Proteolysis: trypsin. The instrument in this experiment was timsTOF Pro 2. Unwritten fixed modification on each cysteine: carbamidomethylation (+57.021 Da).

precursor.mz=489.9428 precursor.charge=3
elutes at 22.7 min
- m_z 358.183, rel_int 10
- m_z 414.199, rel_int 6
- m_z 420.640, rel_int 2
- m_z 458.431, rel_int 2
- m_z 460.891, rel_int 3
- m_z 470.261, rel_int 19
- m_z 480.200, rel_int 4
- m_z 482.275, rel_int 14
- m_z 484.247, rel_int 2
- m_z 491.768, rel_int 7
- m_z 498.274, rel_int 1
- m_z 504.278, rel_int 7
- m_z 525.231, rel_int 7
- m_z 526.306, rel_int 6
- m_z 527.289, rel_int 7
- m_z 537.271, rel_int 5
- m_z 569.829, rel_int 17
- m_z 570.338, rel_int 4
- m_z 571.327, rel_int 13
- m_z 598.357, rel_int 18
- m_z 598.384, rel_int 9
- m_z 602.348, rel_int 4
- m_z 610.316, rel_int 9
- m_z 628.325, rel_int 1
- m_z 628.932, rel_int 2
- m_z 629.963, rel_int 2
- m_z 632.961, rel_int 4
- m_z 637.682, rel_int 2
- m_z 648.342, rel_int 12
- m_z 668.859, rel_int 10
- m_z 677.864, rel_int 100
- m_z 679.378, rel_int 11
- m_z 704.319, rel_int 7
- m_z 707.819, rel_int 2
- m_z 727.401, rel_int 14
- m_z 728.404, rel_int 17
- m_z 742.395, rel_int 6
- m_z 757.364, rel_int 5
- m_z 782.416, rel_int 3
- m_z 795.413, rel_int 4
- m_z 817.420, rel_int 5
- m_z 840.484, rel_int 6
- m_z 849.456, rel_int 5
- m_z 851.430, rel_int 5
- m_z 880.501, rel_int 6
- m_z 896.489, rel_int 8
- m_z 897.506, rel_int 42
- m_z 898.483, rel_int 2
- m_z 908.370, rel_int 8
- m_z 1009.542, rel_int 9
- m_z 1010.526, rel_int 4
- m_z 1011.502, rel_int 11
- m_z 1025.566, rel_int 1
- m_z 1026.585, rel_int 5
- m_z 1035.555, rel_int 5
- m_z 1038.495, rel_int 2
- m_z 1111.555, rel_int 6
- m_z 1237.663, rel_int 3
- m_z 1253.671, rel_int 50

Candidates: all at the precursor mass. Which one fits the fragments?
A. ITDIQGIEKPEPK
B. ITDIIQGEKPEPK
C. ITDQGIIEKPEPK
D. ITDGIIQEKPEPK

ITDIQGIEKPEPK, choice A.

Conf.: confident
Explained peaks: 677.864 -> y12^2+, 1253.671 -> y11, 897.506 -> y8, 470.261 -> y4, 598.357 -> y5, 569.829 -> y10^2+, 727.401 -> y6, 668.859 -> y12-H2O^2+, 610.316 -> b6-H2O, 504.278 -> y9-H2O^2+, 840.484 -> y7, 414.199 -> internal DIQG, 628.325 -> b6, 1025.566 -> y9